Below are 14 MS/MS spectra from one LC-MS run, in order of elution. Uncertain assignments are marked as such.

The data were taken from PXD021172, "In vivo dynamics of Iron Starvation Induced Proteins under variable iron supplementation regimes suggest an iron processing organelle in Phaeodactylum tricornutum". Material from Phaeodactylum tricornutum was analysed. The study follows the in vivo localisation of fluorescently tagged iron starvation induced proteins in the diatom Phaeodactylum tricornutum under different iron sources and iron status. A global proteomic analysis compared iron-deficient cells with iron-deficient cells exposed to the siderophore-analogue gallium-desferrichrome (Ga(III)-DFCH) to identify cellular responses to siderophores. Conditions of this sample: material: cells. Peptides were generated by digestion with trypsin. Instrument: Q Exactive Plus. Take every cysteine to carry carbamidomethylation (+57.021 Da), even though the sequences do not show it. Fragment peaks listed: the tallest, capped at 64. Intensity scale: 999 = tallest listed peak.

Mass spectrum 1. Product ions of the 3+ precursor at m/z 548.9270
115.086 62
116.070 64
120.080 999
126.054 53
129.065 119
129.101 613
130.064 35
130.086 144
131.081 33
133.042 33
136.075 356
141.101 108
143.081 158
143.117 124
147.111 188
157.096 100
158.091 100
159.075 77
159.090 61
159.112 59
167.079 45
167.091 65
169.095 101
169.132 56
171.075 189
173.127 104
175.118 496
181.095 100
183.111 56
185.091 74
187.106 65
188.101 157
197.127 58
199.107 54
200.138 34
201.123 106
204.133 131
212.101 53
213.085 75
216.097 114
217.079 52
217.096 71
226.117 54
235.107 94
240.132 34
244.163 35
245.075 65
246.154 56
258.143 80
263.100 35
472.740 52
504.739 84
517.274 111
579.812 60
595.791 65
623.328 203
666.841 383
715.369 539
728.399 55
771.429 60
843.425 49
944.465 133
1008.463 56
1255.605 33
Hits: unidentified

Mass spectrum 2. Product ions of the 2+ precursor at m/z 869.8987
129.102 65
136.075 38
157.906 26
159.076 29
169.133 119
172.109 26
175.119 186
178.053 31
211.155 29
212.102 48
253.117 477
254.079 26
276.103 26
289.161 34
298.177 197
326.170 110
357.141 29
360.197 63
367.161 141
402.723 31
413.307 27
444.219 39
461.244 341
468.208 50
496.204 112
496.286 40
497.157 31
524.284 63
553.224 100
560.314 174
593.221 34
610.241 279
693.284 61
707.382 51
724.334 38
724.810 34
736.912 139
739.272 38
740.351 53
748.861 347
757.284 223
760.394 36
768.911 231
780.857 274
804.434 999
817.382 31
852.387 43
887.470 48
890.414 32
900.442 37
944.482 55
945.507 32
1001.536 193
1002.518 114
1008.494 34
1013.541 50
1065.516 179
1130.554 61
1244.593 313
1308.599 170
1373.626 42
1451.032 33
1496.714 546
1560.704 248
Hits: unassigned

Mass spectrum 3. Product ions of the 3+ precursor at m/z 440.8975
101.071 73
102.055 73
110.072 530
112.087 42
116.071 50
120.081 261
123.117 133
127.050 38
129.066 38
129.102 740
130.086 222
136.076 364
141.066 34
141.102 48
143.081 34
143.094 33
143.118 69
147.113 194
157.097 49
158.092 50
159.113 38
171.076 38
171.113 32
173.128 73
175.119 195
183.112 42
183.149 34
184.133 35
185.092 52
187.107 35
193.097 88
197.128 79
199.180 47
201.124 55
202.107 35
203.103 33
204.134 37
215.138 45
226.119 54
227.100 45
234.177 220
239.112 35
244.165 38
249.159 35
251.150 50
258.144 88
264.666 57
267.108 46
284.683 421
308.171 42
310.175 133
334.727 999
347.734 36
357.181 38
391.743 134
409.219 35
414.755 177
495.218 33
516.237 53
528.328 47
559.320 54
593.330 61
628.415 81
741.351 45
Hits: unidentified

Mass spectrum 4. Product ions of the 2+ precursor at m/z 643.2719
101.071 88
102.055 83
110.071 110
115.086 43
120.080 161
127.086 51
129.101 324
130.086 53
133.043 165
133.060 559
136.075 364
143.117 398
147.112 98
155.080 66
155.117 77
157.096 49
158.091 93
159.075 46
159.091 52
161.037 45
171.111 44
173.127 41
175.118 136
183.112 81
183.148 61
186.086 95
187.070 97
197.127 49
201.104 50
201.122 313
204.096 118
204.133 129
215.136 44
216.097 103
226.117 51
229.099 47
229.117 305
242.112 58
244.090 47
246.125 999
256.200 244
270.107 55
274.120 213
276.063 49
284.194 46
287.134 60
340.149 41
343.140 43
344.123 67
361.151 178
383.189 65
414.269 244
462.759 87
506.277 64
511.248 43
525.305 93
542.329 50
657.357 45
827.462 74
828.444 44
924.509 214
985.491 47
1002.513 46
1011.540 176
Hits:
1. VELDCSYTNAN | uncertain, 40%
2. something unlisted | uncertain, 60%
Assigned peaks:
- 133.060: y(1)
- 204.096: y(2)
- 229.117: b(2)
- 186.086: y(2)-H2O
- 187.070: y(2)-NH3
- 201.122: a(2)
- 287.134: int TNA
- 102.055: E immonium
- 133.043: C(cam) immonium
- 136.075: Y immonium
Likely also present: CISPGLDQPLGK, charge 2, m/z 642.83; its peaks: y(1) 147.112, y(2) 204.133, b(2) 274.120, b(3) 361.151, y(4) 414.269, y(5) 542.329, y(6) 657.357, y(8) 827.462, y(9) 924.509

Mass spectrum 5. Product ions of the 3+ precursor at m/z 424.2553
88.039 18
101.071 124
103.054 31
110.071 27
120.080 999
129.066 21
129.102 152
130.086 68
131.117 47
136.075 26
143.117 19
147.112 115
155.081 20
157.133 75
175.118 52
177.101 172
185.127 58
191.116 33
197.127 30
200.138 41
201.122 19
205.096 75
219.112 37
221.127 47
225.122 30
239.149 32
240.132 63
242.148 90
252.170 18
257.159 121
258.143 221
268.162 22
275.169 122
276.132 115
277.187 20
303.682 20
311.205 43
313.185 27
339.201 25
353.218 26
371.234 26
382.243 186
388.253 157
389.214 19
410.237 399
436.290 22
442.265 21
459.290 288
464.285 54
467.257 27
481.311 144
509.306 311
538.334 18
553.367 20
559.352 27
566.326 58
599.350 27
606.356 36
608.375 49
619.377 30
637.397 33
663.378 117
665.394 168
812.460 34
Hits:
1. GAISKLNQAQLK | uncertain, 50%
2. GAISKLNQALQK | outside chance, 15%
3. something unlisted | outside chance, 35%
These differ by one swap of neighbours.
Assigned peaks (best match):
- 147.112: y(1)
- 388.253: y(3)
- 459.290: y(4)
- 129.066: b(2)
- 242.148: b(3)
- 812.460: b(8)
- 129.102: y(1)-H2O
- 130.086: y(1)-NH3
- 442.265: y(4)-NH3
- 101.071: a(2)

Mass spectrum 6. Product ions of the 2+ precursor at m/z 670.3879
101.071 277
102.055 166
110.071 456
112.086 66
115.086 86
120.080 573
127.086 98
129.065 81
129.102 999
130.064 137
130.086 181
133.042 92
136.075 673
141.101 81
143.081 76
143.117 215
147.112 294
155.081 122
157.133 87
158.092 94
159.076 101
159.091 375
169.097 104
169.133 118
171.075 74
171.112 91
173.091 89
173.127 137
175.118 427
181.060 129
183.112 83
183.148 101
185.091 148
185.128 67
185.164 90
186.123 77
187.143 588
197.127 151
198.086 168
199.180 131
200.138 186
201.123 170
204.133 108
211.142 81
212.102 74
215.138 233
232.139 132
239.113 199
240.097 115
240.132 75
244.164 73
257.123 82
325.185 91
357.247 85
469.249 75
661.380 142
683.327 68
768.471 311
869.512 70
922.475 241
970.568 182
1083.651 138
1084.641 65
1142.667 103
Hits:
1. QQITTPINGVIR | probable, 90%
Assigned peaks:
- 175.118: y(1)
- 768.471: y(7)
- 869.512: y(8)
- 970.568: y(9)
- 1083.651: y(10)
- 257.123: b(2)
- 158.092: y(1)-NH3
- 239.113: b(2)-H2O
- 240.097: b(2)-NH3
- 101.071: a(1)
- 661.380: precursor-H2O++
- 112.086: R-NH3 immonium

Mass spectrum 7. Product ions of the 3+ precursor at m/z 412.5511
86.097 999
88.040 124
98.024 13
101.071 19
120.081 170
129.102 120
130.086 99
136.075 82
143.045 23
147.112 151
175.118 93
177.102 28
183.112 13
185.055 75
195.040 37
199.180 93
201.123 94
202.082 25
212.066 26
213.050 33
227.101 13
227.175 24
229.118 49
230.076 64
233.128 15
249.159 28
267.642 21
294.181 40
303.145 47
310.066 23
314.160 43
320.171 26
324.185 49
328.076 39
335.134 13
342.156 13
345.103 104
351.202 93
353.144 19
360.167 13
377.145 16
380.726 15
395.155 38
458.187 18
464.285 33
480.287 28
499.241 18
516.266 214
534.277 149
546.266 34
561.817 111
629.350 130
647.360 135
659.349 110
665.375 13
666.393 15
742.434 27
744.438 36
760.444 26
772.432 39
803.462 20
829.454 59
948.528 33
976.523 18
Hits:
1. ESTSALLAKCR | uncertain, 45%
2. something unlisted | uncertain, 55%
Assigned peaks:
- 175.118: y(1)
- 534.277: y(4)
- 267.642: y(4)++
- 647.360: y(5)
- 324.185: y(5)++
- 760.444: y(6)
- 380.726: y(6)++
- 516.266: y(4)-H2O
- 458.187: b(5)-H2O
- 360.167: int AKC
- 86.097: L/I immonium

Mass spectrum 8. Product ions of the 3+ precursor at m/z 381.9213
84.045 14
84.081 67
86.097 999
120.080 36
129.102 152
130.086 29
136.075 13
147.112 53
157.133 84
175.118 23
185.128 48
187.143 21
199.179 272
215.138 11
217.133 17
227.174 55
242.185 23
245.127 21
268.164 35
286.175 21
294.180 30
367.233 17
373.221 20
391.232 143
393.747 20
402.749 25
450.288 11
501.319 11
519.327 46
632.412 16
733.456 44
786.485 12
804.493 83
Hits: no peptide assigned

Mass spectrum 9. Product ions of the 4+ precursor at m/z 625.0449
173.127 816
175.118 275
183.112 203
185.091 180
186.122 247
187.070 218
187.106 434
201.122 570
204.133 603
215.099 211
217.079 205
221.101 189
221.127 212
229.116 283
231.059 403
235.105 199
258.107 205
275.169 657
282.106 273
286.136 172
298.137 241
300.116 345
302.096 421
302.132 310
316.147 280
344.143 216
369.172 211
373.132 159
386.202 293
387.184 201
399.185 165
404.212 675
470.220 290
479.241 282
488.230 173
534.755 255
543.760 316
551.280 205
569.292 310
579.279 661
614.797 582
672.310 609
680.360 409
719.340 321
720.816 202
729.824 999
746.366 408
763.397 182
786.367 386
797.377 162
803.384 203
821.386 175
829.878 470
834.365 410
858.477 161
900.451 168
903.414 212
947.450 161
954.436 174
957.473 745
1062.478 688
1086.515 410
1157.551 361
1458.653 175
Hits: unidentified

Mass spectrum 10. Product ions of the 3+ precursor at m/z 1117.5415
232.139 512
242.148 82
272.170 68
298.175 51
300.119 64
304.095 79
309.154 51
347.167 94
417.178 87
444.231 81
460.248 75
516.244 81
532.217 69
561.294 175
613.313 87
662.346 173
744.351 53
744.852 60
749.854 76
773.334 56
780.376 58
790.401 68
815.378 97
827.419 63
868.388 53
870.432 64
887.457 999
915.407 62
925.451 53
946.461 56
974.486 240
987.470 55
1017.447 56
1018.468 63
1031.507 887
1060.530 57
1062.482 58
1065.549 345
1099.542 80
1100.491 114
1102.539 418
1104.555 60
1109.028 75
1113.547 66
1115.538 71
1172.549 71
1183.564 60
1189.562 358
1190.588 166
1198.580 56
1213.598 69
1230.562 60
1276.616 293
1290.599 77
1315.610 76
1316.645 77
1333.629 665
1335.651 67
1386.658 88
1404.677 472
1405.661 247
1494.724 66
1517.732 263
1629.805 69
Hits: unassigned

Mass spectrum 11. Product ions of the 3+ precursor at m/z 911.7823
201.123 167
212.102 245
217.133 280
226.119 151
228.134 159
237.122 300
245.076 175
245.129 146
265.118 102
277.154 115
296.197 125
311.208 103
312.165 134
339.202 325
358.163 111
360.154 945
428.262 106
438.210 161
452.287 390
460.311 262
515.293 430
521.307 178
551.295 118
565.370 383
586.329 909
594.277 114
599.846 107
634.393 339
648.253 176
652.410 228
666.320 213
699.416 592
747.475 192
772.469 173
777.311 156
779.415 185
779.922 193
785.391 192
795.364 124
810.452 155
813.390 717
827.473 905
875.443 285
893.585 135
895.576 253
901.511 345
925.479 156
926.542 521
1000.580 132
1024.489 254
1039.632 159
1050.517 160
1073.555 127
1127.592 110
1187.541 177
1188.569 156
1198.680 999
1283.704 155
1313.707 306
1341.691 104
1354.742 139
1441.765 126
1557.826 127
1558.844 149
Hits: not identified

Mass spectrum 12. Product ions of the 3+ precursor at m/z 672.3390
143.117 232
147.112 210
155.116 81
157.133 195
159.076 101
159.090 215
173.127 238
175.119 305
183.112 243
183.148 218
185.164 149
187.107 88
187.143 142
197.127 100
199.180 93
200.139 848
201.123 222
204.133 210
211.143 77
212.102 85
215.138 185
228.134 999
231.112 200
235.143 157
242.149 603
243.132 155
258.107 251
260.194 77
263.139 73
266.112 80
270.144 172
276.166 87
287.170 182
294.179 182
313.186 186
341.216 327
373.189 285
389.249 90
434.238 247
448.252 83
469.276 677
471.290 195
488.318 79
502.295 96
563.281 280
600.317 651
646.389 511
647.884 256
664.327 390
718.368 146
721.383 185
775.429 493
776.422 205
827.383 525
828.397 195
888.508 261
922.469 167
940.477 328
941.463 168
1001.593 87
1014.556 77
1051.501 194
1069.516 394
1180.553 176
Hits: unassigned

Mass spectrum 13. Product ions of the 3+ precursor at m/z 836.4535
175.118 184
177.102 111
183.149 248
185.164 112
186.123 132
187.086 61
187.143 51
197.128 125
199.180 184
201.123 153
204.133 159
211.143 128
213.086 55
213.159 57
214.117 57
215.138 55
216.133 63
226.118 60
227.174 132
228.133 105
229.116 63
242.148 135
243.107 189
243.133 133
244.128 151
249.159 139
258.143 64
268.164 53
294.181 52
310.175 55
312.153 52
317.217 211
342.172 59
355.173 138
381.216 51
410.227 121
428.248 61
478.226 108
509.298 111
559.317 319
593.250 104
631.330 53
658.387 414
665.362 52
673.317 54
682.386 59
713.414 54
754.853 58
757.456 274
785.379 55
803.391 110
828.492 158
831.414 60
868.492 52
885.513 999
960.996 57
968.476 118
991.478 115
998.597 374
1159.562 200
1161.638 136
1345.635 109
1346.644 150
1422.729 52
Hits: no reliable match

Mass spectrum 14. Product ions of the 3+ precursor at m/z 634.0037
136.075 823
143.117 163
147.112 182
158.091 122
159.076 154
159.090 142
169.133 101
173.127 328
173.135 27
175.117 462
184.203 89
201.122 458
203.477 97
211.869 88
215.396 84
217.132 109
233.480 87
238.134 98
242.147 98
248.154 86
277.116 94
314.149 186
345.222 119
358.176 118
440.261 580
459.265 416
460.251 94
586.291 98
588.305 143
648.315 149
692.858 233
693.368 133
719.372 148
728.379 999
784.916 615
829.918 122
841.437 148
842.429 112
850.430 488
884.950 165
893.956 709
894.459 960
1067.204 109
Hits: not identified